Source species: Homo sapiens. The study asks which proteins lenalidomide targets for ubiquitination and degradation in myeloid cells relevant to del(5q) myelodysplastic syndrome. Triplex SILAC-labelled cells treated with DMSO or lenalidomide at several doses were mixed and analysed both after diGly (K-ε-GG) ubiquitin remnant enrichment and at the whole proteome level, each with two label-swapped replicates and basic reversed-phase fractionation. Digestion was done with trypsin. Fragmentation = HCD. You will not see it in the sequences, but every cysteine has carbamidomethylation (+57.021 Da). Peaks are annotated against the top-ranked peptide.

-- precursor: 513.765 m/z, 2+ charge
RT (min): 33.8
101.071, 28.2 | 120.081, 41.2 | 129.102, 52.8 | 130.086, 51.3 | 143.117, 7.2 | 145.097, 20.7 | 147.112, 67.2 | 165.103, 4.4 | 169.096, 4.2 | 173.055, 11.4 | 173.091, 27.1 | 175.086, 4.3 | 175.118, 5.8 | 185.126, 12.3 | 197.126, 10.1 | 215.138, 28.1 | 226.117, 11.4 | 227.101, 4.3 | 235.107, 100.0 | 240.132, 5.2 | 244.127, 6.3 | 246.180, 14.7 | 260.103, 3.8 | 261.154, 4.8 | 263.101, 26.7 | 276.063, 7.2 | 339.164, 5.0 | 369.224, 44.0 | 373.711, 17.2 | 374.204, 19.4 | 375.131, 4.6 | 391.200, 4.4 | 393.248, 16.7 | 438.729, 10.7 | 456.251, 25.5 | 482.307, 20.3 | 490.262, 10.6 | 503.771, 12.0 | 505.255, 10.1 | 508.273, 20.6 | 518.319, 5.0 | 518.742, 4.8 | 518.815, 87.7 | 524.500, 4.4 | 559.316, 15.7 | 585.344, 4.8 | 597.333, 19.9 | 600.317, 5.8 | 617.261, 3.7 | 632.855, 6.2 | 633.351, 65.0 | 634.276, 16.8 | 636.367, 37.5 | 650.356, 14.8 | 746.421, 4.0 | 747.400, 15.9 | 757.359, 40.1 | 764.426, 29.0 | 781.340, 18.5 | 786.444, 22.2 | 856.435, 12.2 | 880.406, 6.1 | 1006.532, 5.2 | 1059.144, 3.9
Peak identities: 147.112 y1; 246.180 y2; 393.248 y3; 508.273 y4; 636.367 y5; 764.426 y6; 456.251 y7²⁺; 263.101 b2; 634.276 b5; 781.340 b6; 880.406 b7; 129.102 y1-H2O; 130.086 y1-NH3; 490.262 y4-H2O; 746.421 y6-H2O; 747.400 y6-NH3; 373.711 y6-H2O²⁺; 374.204 y6-NH3²⁺; 235.107 a2; 505.255 p-NH3²⁺; 244.127 internal KD; 101.071 imm(Q); 120.081 imm(F)
ID: DFQKDFVK (confidence 0.99)
Modifications: none
Formula: C48H71N11O14
Matched intensity: 52%
Cleavages seen: 7 of 7
Protein match: General transcription factor II-I (GTF2I, P78347)
Position in protein: 71-78
Organism: Homo sapiens